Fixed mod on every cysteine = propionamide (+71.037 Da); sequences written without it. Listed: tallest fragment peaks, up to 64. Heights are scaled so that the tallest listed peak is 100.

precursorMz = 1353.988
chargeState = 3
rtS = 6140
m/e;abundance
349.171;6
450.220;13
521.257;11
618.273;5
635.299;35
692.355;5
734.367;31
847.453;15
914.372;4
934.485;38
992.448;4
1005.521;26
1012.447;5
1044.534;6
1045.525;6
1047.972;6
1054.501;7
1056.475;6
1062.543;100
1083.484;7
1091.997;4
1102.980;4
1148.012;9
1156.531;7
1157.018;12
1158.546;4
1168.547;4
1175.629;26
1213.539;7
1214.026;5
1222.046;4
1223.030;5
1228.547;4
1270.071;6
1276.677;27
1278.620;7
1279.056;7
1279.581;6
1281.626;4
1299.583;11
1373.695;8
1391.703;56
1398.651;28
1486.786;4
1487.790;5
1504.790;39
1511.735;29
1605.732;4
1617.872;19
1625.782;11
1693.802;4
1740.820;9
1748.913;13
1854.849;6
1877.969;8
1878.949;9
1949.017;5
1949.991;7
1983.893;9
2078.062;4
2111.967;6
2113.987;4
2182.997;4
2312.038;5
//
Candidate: TEGNAFSPLHCAVINDNEGAAEMLIDTLGASIVNATDSK (confidence 0.99)
Modified residues: only the fixed ones | Elemental formula: C171H275N47O63S2 | Monoisotopic mass: 4058.9201 Da | Intensity explained: 88% | Bond coverage: 26 of 38 | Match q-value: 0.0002 | Taxon: Homo sapiens | Residues the ladder does not order: T1-H10, G19-A20, D37-K39
Annotated peaks: 349.171 y3 | 450.220 y4 | 521.257 y5 | 618.273 y6-NH3 | 635.299 y6 | 692.355 PLHCAV internal | 734.367 y7 | 847.453 y8 | 934.485 y9 | 992.448 b18^2 | 1005.521 y10 | 1012.447 b19-NH3^2 | 1044.534 y11-H2O | 1045.525 y11-NH3 | 1047.972 b20-NH3^2 | 1054.501 b10 | 1056.475 b20^2 | 1062.543 y11 | 1083.484 b21-NH3^2 | 1091.997 b21^2 | 1148.012 b22-NH3^2 | 1156.531 b22^2 | 1175.629 y12 | 1213.539 b23-NH3^2 | 1222.046 b23^2 | 1228.547 b11 | 1270.071 b24-NH3^2 | 1276.677 y13 | 1299.583 b12 | 1373.695 y14-H2O | 1391.703 y14 | 1398.651 b13 | 1486.786 y15-H2O | 1487.790 y15-H2O+i | 1504.790 y15 | 1511.735 b14 | 1617.872 y16 | 1625.782 b15 | 1740.820 b16 | 1748.913 y17 | 1854.849 b17 | 1877.969 y18 | 1949.017 y19 | 1983.893 b18 | 2111.967 b20 | 2182.997 b21 | 2312.038 b22

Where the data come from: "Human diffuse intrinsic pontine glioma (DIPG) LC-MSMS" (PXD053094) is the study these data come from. The sample was sourced from Homo sapiens. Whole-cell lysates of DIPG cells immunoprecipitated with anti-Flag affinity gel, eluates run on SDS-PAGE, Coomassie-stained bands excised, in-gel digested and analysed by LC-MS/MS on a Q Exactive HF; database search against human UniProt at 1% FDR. Experimental condition: material: anti-Flag immunoprecipitate from whole-cell lysate; extract: Flag affinity pull-down, SDS-PAGE gel bands. Proteolysis was carried out with trypsin. How were the spectra acquired? On Q Exactive HF, using HCD.